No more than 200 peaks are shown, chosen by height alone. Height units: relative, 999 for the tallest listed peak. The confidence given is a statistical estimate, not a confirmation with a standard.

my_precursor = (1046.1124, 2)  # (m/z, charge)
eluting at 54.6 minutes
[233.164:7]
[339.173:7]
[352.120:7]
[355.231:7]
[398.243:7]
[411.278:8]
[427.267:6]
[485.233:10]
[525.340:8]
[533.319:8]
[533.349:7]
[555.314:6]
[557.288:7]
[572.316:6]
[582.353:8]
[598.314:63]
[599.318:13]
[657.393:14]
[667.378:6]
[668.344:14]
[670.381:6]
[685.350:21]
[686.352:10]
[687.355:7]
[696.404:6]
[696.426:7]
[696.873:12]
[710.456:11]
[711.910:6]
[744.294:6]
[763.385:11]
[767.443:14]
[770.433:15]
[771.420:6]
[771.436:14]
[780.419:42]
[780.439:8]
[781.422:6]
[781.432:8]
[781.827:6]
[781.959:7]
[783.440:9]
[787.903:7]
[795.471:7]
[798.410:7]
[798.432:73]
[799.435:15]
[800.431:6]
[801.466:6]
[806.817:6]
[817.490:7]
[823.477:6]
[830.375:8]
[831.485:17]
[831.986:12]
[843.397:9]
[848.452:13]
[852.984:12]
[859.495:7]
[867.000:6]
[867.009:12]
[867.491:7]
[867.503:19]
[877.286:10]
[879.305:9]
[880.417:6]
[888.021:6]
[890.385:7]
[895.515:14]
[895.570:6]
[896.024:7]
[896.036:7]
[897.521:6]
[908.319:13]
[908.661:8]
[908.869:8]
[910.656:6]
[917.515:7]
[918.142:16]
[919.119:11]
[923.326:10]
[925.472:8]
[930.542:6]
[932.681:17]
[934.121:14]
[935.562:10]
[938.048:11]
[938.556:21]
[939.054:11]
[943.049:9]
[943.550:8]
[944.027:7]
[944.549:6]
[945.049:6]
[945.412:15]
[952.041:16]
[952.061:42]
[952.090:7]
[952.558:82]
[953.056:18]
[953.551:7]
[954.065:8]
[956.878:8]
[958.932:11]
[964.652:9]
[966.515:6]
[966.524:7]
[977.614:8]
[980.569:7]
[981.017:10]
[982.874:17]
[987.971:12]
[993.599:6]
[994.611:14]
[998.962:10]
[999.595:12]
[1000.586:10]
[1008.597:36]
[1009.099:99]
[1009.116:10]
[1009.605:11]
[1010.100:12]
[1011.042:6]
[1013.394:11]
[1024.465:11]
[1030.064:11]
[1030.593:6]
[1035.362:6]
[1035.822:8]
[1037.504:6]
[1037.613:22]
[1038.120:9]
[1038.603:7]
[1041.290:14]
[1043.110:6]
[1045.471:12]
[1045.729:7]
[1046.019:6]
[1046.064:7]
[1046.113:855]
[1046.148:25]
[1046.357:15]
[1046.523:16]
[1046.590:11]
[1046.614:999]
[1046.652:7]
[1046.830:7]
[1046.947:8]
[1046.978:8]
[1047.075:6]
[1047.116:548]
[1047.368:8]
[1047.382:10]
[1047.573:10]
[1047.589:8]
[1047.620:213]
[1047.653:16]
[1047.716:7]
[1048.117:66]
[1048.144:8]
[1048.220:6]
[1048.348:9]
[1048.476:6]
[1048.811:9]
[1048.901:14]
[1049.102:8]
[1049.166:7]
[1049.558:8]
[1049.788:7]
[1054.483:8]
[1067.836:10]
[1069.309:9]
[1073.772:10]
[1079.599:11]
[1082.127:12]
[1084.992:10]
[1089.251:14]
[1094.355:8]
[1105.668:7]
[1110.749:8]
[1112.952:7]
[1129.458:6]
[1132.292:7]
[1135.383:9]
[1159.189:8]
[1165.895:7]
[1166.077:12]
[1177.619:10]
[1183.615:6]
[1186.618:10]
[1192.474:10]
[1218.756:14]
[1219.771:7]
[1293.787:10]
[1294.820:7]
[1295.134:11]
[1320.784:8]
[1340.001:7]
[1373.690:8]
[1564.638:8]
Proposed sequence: [+42.0106]-ADKQISLPAKLINGGIAGLIG (confident)
Precursor mass error: +0.1 ppm | Matched intensity: 31% | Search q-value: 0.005 | Protein match: Mitochondrial glutamate carrier 1 (Slc25a22, Q9D6M3) | Protein positions: 2-22 | Species: Mus musculus | Precursor neutral mass: 2090.210 Da | Stretches of unproven order: A1-Q4, P8-A9, K10-I12, G14-I16
Labelled peaks:
m/z 339.173: b3-H2O
m/z 355.231: internal-IAGL
m/z 485.233: b4
m/z 598.314: b5
m/z 599.318: b5 isotope
m/z 657.393: y8
m/z 685.350: b6
m/z 686.352: b6 isotope
m/z 687.355: b6 2nd isotope
m/z 771.420: y9
m/z 780.419: b7-H2O
m/z 781.422: b7-H2O isotope
m/z 795.471: y17-NH3^2+
m/z 798.432: b7
m/z 799.435: b7 isotope
m/z 831.485: b16^2+
m/z 831.986: b16^2+ isotope
m/z 867.009: b17^2+
m/z 867.491: y10-NH3
m/z 867.503: b17^2+ isotope
m/z 895.515: b18^2+
m/z 896.024: b18^2+ isotope
m/z 943.049: b19-H2O^2+
m/z 943.550: b19-H2O^2+ isotope
m/z 952.061: b19^2+
m/z 952.558: b19^2+ isotope
m/z 953.056: b19^2+ 2nd isotope
m/z 953.551: b19^2+ 3rd isotope
m/z 966.524: b9
m/z 980.569: y11-NH3
m/z 999.595: b20-H2O^2+
m/z 1008.597: b20^2+
m/z 1037.613: parent-NH3^2+
m/z 1038.120: parent-NH3^2+ isotope
m/z 1046.113: parent^2+
m/z 1293.787: y14
m/z 1320.784: b12

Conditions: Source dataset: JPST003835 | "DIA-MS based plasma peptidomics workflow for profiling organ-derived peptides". The specimen is from Mus musculus. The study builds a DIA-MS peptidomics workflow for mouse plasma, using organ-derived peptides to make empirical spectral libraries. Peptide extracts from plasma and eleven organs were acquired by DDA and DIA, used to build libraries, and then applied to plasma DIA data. Recorded for this sample: material: liver; extract: endogenous peptide extract. The samples were not digested with a protease. The spectra were recorded on timsTOF HT.